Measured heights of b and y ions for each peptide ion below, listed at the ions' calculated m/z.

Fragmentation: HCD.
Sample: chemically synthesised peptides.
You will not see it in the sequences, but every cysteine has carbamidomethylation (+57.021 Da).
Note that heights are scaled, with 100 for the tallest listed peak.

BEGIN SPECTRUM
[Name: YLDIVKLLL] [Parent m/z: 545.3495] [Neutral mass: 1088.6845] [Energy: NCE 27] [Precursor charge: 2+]
132.102 | 20.0 y1
245.186 | 10.0 y2
277.155 | 57.0 b2
358.270 | 2.0 y3
392.182 | 53.0 b3
423.260 | 3.0 b7(2+)
463.818 | 1.0 y8(2+)
479.802 | 1.0 b8(2+)
486.365 | 31.0 y4
505.266 | 8.0 b4
585.433 | 40.0 y5
604.334 | 8.0 b5
698.517 | 19.0 y6
732.429 | 6.0 b6
813.544 | 100.0 y7
845.513 | 31.0 b7
926.628 | 16.0 y8
958.597 | 14.0 b8
END SPECTRUM

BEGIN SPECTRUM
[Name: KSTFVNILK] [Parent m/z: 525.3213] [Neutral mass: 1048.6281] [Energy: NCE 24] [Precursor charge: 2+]
147.113 | 20.0 y1
216.134 | 9.0 b2
260.197 | 10.0 y2
317.182 | 3.0 b3
373.281 | 2.0 y3
395.727 | 6.0 b7(2+)
464.250 | 2.0 b4
487.324 | 6.0 y4
563.319 | 2.0 b5
586.392 | 7.0 y5
677.362 | 6.0 b6
733.461 | 12.0 y6
790.446 | 20.0 b7
834.508 | 30.0 y7
903.530 | 32.0 b8
921.540 | 100.0 y8
END SPECTRUM

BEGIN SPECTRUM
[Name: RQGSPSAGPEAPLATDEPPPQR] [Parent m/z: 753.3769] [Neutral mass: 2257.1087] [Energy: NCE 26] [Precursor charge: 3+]
175.119 | 4.0 y1
249.145 | 3.0 y4(2+)
285.167 | 1.0 b2
297.672 | 31.0 y5(2+)
342.188 | 1.0 b3
371.186 | 3.0 b8(2+)
400.230 | 8.0 y3
419.706 | 6.0 y7(2+)
429.220 | 13.0 b4
470.230 | 8.0 y8(2+)
484.233 | 32.0 b10(2+)
497.283 | 16.0 y4
505.749 | 4.0 y9(2+)
519.752 | 41.0 b11(2+)
568.278 | 23.0 b12(2+)
594.336 | 100.0 y5
610.817 | 56.0 y11(2+)
613.305 | 8.0 b6
624.820 | 22.0 b13(2+)
646.336 | 11.0 y12(2+)
660.339 | 21.0 b14(2+)
684.342 | 20.0 b7
710.857 | 10.0 y13(2+)
723.378 | 22.0 y6
741.364 | 36.0 b8
759.383 | 7.0 y14(2+)
768.376 | 6.0 b16(2+)
787.894 | 2.0 y15(2+)
832.897 | 9.0 b17(2+)
838.417 | 25.0 b9
881.424 | 2.0 b18(2+)
939.453 | 41.0 y8
967.459 | 23.0 b10
1010.490 | 36.0 y9
1038.496 | 79.0 b11
1123.574 | 8.0 y10
1220.627 | 61.0 y11
1248.633 | 6.0 b13
1291.664 | 4.0 y12
1319.670 | 6.0 b14
1420.707 | 2.0 y13
1535.745 | 1.0 b16
1664.787 | 7.0 b17
END SPECTRUM

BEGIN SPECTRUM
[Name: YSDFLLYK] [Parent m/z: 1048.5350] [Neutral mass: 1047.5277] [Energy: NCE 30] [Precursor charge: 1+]
147.113 | 31.0 y1
251.103 | 7.0 b2
310.176 | 72.0 y2
366.130 | 97.0 b3
423.260 | 83.0 y3
513.198 | 45.0 b4
536.344 | 36.0 y4
626.282 | 100.0 b5
683.413 | 34.0 y5
739.366 | 37.0 b6
798.440 | 9.0 y6
885.472 | 9.0 y7
902.429 | 12.0 b7
END SPECTRUM

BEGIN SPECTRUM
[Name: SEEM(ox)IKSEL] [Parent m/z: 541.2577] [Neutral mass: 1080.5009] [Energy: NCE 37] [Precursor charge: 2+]
132.102 | 38.1 y1
217.082 | 100.0 b2
346.124 | 27.0 b3
348.177 | 3.2 y3
476.271 | 61.9 y4
493.160 | 20.6 b4
589.356 | 25.4 y5
606.244 | 3.2 b5
734.339 | 7.9 b6
736.391 | 14.3 y6
821.371 | 4.8 b7
865.434 | 6.3 y7
950.414 | 1.6 b8
END SPECTRUM

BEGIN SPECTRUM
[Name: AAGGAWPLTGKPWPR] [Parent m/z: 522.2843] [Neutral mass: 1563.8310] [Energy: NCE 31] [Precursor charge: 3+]
143.081 | 35.0 b2
175.119 | 3.0 y1
200.103 | 4.0 b3
257.124 | 9.0 b4
272.172 | 4.0 y2
278.156 | 1.0 y4(2+)
328.162 | 3.0 b5
421.238 | 5.0 y7(2+)
458.251 | 2.0 y3
477.780 | 4.0 y8(2+)
514.241 | 2.0 b6
526.306 | 100.0 y9(2+)
554.301 | 6.0 b12(2+)
555.304 | 25.0 y4
619.346 | 31.0 y10(2+)
654.864 | 5.0 y11(2+)
683.375 | 13.0 y12(2+)
711.886 | 54.0 y13(2+)
740.420 | 11.0 y6
747.404 | 6.0 y14(2+)
841.468 | 13.0 y7
954.552 | 5.0 y8
1051.605 | 39.0 y9
END SPECTRUM

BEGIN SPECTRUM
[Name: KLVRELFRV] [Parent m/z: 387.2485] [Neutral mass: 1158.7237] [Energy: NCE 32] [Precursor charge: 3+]
118.086 | 2.0 y1
274.187 | 1.0 y2
410.245 | 35.0 y6(2+)
421.256 | 5.0 y3
459.780 | 29.0 y7(2+)
516.322 | 100.0 y8(2+)
534.340 | 5.0 y4
663.382 | 7.0 y5
END SPECTRUM

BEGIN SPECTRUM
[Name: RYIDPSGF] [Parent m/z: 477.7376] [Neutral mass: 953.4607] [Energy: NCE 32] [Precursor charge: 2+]
166.086 | 67.0 y1
223.108 | 37.0 y2
310.140 | 3.0 y3
320.172 | 3.0 b2
407.193 | 5.0 y4
433.256 | 10.0 b3
548.283 | 100.0 b4
645.336 | 7.0 b5
732.367 | 26.0 b6
789.389 | 29.0 b7
END SPECTRUM